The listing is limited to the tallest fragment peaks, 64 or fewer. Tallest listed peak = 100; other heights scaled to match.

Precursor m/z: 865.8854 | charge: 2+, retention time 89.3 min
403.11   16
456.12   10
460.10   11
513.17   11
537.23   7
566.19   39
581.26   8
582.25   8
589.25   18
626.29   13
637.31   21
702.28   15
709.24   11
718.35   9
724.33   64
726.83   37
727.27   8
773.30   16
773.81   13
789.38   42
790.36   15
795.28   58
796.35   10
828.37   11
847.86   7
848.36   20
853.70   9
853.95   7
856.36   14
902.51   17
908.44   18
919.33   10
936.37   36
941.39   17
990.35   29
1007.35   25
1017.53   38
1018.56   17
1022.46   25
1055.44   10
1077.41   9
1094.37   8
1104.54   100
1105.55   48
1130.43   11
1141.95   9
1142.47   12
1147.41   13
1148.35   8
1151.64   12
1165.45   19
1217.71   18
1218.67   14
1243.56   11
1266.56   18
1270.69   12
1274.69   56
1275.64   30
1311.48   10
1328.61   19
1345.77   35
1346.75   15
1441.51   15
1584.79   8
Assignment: DYWDENLASAYIDR
Posterior probability: 0.99
Explained intensity: 41%; Observed mass: 1729.756 Da; Order taken from the database: D1-Y2, D13-R14
Peak labels: y3 at 403.11; y4 at 566.19; y5 at 637.31; b5 at 709.24; y6 at 724.33; y12^2+ at 726.83; y7 at 795.28; y7 isotope at 796.35; y8 at 908.44; b7-17 at 919.33; b7 at 936.37; b8-17 at 990.35; b8 at 1007.35; y9 at 1022.46; b9-17 at 1077.41; b9 at 1094.37; b10-18 at 1147.41; y10 at 1151.64; b10 at 1165.45; y11 at 1266.56; b11-17 at 1311.48; b11 at 1328.61; b12 at 1441.51

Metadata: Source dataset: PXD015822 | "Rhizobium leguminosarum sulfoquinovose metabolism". Organism of origin: Rhizobium cf. leguminosarum. Sample details: material: whole cell lysate; treatment: sulfoquinovose. Enzymatic digestion was performed using trypsin. Spectra were acquired by CID fragmentation; the instrument was LTQ Orbitrap Elite. Expect fragment mass errors of up to 0.5 m/z.